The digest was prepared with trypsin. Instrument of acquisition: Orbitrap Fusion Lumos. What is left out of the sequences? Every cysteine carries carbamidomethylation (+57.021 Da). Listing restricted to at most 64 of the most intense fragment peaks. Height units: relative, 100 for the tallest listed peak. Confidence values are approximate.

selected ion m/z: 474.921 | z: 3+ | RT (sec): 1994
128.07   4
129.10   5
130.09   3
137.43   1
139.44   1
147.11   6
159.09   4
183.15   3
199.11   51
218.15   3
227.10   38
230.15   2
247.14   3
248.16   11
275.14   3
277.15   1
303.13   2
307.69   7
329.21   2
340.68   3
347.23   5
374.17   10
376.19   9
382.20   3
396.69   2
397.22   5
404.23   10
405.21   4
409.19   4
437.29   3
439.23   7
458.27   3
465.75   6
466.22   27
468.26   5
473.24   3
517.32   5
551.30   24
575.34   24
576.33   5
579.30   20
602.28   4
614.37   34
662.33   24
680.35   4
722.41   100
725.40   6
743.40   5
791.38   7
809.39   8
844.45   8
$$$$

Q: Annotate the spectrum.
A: {"y(1)": 147.11, "y(2)": 218.15, "y(3)": 404.23, "y(4)": 517.32, "y(5)": 614.37, "y(5)^2+": 307.69, "y(6)": 743.40, "y(7)": 844.45, "b(3)": 409.19, "b(4)": 466.22, "b(5)": 579.30, "b(6)": 680.35, "b(6)^2+": 340.68, "b(7)": 809.39, "y(1)-H2O": 129.10, "y(1)-NH3": 130.09, "y(6)-H2O": 725.40, "b(6)-H2O": 662.33, "b(7)-H2O": 791.38, "b(7)-NH3^2+": 396.69, "int. PLWA": 468.26, "imm(W)": 159.09}

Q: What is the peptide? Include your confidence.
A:
1. RHDGLTEPLWAK, 99%

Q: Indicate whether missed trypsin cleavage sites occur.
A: Missed after R1; count 1.